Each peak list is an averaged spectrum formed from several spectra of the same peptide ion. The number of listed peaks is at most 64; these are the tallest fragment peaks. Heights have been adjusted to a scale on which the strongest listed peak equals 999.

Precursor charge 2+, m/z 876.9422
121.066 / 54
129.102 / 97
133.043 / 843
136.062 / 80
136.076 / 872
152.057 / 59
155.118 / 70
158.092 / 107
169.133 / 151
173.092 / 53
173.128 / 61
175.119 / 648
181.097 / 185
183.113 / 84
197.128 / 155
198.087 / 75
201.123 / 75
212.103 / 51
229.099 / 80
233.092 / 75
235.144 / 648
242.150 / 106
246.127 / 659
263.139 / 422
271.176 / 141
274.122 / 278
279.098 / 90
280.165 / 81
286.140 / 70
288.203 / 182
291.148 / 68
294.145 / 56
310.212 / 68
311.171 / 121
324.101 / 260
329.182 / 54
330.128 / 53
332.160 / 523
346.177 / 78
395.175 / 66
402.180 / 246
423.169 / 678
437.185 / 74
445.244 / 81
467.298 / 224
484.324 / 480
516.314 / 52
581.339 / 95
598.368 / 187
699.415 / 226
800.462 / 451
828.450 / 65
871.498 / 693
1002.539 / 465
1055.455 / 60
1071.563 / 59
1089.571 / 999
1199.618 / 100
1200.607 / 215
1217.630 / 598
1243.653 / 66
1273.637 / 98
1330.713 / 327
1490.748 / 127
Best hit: VYC[+57.0215]LQSMATTNPVLR, very strong, 99%
PTMs: carbamidomethylation on C3; Formula: C75H125N21O23S2; Monoisotopic mass: 1751.8699 Da; Bond coverage: 12 of 14; Order not shown by the fragments: V1-Y2, P12-V13
Fragment annotation: 133.04 [C(cam) immonium], 136.08 [Y immonium], 158.09 [y1-NH3], 169.13 [internal PV-CO], 173.09 [internal AT], 175.12 [y1], 197.13 [internal PV], 212.10 [internal NP], 235.14 [a2], 242.15 [internal LQ], 246.13 [internal C[+57.0215]L-CO], 263.14 [b2], 271.18 [y2-NH3], 274.12 [internal C[+57.0215]L], 288.20 [y2], 310.21 [internal PVL], 311.17 [internal NPV], 324.10 [internal YC[+57.0215]], 329.18 [internal LQS], 395.18 [a3], 402.18 [internal C[+57.0215]LQ], 423.17 [b3], 437.19 [internal YC[+57.0215]L], 467.30 [y4-NH3], 484.32 [y4], 581.34 [y5-NH3], 598.37 [y5], 699.42 [y6], 800.46 [y7], 871.50 [y8], 1002.54 [y9], 1071.56 [y10-H2O], 1089.57 [y10], 1199.62 [y11-H2O], 1200.61 [y11-NH3], 1217.63 [y11], 1330.71 [y12], 1490.75 [y13]

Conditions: Source organism: Escherichia coli. Peptides were fragmented with HCD.